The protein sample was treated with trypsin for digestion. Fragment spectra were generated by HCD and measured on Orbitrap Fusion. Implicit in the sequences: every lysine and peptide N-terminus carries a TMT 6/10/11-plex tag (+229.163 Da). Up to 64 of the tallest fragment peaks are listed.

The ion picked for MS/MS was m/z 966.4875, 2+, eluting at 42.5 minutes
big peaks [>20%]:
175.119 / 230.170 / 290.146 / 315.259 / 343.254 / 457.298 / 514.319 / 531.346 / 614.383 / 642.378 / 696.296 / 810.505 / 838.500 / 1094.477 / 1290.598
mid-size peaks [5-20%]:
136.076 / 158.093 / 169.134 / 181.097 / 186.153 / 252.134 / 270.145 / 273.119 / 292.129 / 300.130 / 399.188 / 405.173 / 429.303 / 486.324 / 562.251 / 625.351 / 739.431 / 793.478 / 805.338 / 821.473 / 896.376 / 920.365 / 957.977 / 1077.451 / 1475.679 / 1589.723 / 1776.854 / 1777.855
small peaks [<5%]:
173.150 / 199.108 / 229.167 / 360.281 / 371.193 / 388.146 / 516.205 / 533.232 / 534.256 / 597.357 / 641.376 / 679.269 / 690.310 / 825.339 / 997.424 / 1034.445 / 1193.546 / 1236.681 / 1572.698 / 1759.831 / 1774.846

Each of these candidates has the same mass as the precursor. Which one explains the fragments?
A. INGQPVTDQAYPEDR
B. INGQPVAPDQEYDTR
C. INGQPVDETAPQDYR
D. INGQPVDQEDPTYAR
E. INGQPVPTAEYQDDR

E
Matched ions (b and y): 13 for A, 12 for B, 12 for C, 12 for D and 20 for E.

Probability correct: 0.99
Assignments: 175.119 y1, 290.146 y2, 405.173 y3, 533.232 y4, 696.296 y5, 825.339 y6, 896.376 y7, 997.424 y8, 1094.477 y9, 1193.546 y10, 1290.598 y11, 1475.679 y13, 1589.723 y14, 343.254 b1, 457.298 b2, 514.319 b3, 642.378 b4, 739.431 b5, 838.500 b6, 1236.681 b10, 158.093 y1-NH3, 273.119 y2-NH3, 388.146 y3-NH3, 516.205 y4-NH3, 679.269 y5-NH3, 1077.451 y9-NH3, 1572.698 y14-NH3, 625.351 b4-NH3, 821.473 b6-NH3, 315.259 a1, 429.303 a2, 486.324 a3, 614.383 a4, 810.505 a6, 957.977 prec-NH3++, 181.097 internal PT-H2O, 199.108 internal PT, 252.134 internal PTA-H2O, 270.145 internal PTA, 292.129 internal YQ, 300.130 internal NGQ, 399.188 internal PTAE, 562.251 internal PTAEY, 690.310 internal PTAEYQ, 136.076 imm Y, 230.170 cleaved tag